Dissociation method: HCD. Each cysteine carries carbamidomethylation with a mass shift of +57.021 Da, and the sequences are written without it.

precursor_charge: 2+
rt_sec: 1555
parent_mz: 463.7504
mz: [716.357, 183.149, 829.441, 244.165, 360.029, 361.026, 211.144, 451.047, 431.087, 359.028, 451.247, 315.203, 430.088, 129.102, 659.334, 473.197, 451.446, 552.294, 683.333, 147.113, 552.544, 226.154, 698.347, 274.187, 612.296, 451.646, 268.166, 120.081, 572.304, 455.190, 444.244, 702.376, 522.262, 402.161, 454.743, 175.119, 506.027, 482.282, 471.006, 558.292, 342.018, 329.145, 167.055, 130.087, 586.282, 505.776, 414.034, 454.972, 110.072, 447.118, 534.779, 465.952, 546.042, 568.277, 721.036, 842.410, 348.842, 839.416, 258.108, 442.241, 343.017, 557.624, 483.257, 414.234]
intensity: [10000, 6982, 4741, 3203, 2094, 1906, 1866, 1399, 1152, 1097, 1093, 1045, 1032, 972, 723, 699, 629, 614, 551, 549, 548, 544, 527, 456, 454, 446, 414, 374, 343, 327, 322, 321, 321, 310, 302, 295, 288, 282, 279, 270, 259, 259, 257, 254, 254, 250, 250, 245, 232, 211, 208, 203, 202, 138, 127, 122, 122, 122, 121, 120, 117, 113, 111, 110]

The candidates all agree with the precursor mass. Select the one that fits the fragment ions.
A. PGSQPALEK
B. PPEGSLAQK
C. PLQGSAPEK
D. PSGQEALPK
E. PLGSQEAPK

E
Tally of matched b and y ions: 2 for A, 2 for B, 6 for C, 4 for D and 13 for E.

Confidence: confident, 99%
Ion assignments: 147.113 y1, 244.165 y2, 315.203 y3, 444.244 y4, 572.304 y5, 659.334 y6, 716.357 y7, 829.441 y8, 211.144 b2, 268.166 b3, 483.257 b5, 612.296 b6, 683.333 b7, 129.102 y1-H2O, 130.087 y1-NH3, 226.154 y2-H2O, 698.347 y7-H2O, 183.149 a2, 454.743 parent-H2O++, 258.108 internal QE, 329.145 internal QEA, 402.161 internal GSQE